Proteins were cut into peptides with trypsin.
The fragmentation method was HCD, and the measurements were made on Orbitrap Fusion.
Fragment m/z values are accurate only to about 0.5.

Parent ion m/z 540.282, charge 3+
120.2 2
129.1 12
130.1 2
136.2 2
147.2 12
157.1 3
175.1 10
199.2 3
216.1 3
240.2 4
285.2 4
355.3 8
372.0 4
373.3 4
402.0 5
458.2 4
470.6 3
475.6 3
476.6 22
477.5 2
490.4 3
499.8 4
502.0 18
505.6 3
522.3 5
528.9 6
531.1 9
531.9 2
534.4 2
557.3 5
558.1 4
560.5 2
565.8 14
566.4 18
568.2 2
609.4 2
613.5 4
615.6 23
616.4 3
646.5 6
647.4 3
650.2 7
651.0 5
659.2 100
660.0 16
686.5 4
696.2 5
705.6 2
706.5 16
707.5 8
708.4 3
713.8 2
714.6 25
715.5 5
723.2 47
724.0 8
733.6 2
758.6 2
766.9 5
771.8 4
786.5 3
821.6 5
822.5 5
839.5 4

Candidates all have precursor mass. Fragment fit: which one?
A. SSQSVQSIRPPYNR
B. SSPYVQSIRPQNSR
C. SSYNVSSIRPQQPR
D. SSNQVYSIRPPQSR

A, which is SSQSVQSIRPPYNR.

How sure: confident, 99%
Labelled peaks: y_11++ (659.2) | y_12++ or b_13++ (723.2) | y_10++ (615.6) | y_8++ (502.0) | y_9++ (565.8) | a_2+ (147.2) | y_1+ or b_2+ (175.1) | y_5+ (646.5) | b_3-H2O+ (285.2) | y_5+ 13C (647.4) | imm(Y) (136.2)